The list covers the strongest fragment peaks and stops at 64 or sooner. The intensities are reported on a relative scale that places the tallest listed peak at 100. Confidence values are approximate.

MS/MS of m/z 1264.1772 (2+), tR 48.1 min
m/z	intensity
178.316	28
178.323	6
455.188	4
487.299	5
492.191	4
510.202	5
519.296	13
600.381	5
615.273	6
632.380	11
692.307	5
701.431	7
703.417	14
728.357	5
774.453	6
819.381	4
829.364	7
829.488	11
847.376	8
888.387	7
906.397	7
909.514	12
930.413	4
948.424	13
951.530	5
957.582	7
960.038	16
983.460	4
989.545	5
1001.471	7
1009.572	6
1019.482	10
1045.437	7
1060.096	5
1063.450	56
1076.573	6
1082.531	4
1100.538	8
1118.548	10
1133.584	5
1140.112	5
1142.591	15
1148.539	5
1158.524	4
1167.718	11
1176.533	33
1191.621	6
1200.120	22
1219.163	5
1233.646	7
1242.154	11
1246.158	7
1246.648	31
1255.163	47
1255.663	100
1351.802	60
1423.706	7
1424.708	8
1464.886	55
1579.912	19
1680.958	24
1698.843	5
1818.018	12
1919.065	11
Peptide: FTC(cam)TVTHTDLPSPLKQTISRPK 99%
Molecular formula: C111H183N31O34S
Theoretical neutral mass: 2526.3264 Da
Precursor mass error: +5.3 ppm
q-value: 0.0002
Neutral mass: 2526.340 Da
Order not shown by the fragments: F1-T2, P11-S12, P13-L14, S19-R20, P21-K22
Peak annotations: {"y4": 487.299, "y5": 600.381, "y6": 701.431, "y7": 829.488, "y8": 957.582, "y10": 1167.718, "y12": 1351.802, "y13": 1464.886, "y14": 1579.912, "y15": 1680.958, "y16": 1818.018, "y16++": 909.514, "y17": 1919.065, "y17++": 960.038, "y18++": 1009.572, "y19++": 1060.096, "y20++": 1140.112, "b4": 510.202, "b7": 847.376, "b8": 948.424, "b9": 1063.450, "b10": 1176.533, "b15": 1698.843, "b20++": 1142.591, "y17-NH3++": 951.530, "b4-H2O": 492.191, "b6-H2O": 692.307, "b7-H2O": 829.364, "b8-H2O": 930.413, "b9-H2O": 1045.437, "b10-H2O": 1158.524, "b20-H2O++": 1133.584, "a7": 819.381, "a10": 1148.539, "p-H2O++": 1255.163, "p-NH3++": 1255.663, "int. THTD": 455.188}

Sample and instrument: Sampled organism(s): Homo sapiens. Digestion: trypsin. Fragmented using HCD.